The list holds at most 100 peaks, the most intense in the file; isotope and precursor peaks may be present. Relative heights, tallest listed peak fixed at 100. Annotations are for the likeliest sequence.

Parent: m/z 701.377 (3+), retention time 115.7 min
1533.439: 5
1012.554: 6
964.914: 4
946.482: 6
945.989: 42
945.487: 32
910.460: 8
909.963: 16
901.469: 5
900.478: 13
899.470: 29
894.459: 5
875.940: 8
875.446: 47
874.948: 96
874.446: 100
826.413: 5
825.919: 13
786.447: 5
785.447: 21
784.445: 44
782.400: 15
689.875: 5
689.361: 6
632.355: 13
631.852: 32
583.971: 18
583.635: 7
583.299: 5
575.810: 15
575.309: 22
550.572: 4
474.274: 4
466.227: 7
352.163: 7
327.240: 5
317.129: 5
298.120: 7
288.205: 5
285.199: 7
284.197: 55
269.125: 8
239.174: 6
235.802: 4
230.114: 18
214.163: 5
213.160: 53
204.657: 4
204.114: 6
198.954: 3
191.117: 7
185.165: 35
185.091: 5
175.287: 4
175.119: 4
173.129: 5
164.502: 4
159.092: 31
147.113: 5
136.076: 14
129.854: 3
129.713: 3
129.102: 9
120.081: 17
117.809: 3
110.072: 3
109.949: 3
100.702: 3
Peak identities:
- imm W, 159.092
- y1, 175.119
- int PS, 185.091
- a2, 185.165
- b2, 213.160
- b2 iso1, 214.163
- b3, 284.197
- b3 iso1, 285.199
- y12^2, 575.309
- y12^2 iso1, 575.810
- y13^2, 631.852
- y13^2 iso1, 632.355
- y14^2, 689.361
- y15^2, 782.400
- y16^2, 825.919
- y16^2 iso1, 826.413
- y17^2, 874.446
- y17^2 iso1, 874.948
- y17^2 iso2, 875.446
- y17^2 iso3, 875.940
- y18^2, 909.963
- y18^2 iso1, 910.460
- y19^2, 945.487
- y19^2 iso1, 945.989
Sequence: VLAAPSWDLPAAPGREPAAGR [very likely, 90%]
Share of listed intensity explained: 65%
Bonds covered: 9 of 20
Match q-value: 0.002
Termini: one end was not made by the enzyme
Residues the ladder does not order: V1-L2, P10-G20

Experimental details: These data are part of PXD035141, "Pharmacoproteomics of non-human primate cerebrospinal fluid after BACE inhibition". Organism: Macaca mulatta. Protein digestion was performed with trypsin. Fragmentation was carried out by HCD, with Q Exactive as the instrument.